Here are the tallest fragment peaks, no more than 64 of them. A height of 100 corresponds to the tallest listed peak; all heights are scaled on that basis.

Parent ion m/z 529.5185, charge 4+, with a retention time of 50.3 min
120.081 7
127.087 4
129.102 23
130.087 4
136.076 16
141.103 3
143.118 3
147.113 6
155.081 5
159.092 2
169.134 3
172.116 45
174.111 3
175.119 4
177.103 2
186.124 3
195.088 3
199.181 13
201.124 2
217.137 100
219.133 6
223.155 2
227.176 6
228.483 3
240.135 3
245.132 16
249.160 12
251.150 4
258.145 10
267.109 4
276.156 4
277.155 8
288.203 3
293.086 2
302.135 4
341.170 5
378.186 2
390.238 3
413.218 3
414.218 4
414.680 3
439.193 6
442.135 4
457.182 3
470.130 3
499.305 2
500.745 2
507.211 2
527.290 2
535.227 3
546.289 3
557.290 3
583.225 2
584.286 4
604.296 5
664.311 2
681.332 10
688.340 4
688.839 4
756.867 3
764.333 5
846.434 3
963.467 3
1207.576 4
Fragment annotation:
  175.119 y1 +R
  288.203 y2 +I
  546.289 y4 +EE
  963.467 y8
  1207.576 y10 +PF
  604.296 y10²⁺
  846.434 y15²⁺
  155.081 b2 +PG
  127.087 a2
  120.081 immonium F
Candidate sequences:
- PGPATDAGKIPFCDAKEEIR (fairly confident)
Mods: none
Calculated mass: 2114.0466 Da
Precursor error: -0.8 ppm
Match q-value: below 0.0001
Protein: Stearoyl-CoA desaturase 5 (SCD5, Q86SK9)
Order not shown by the fragments: P1-G2, P3-T5, D6-I10, P11-F12, C13-K16

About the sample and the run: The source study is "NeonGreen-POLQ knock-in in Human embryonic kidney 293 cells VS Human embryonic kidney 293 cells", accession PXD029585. The origin of the sample is Homo sapiens. Sample details: strain: HEK-293T; material: nuclear extract; extract: mNeonGreen-Trap immunoprecipitation. The protease here was trypsin. Mass spectrometer Orbitrap Exploris 480, fragmentation HCD.